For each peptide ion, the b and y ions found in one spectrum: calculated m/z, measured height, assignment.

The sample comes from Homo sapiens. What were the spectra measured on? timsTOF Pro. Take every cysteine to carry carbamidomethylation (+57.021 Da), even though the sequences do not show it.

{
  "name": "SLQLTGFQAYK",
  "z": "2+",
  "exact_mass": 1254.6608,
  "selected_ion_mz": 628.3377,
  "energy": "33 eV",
  "ms2": {"329.18": [0.62, "b3"],"381.21": [0.86, "y3"],"509.27": [0.86, "y4"],"600.34": [0.54, "b6"],"656.34": [0.99, "y5"],"713.36": [0.66, "y6"],"814.41": [0.70, "y7"],"927.49": [1.00, "y8"],"1055.55": [0.99, "y9"]}
}

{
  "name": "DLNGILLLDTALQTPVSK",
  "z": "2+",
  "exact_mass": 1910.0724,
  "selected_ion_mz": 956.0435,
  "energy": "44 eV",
  "ms2": {"400.18": [0.32, "b4"],"430.27": [0.49, "y4"],"513.27": [0.28, "b5"],"531.31": [0.50, "y5"],"626.35": [0.38, "b6"],"659.37": [0.53, "y6"],"739.43": [0.83, "b7"],"772.46": [0.96, "y7"],"843.49": [0.46, "y8"],"852.52": [0.34, "b8"],"944.54": [0.66, "y9"],"967.55": [0.44, "b9"],"1059.57": [1.00, "y10"],"1068.59": [0.29, "b10"],"1172.65": [0.55, "y11"],"1252.71": [0.35, "b12"],"1285.74": [0.33, "y12"],"1398.82": [0.51, "y13"],"1481.82": [0.28, "b14"]}
}

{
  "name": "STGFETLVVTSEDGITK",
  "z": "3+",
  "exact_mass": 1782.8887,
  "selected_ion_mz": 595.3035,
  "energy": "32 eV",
  "ms2": {"393.18": [0.40, "b4"],"418.27": [0.57, "y4"],"533.29": [0.63, "y5"],"623.27": [1.00, "b6"],"662.34": [0.72, "y6"],"736.35": [0.70, "b7"],"749.37": [0.74, "y7"],"835.42": [0.45, "b8"],"850.42": [0.90, "y8"],"949.48": [0.07, "y9"],"1048.55": [0.37, "y10"]}
}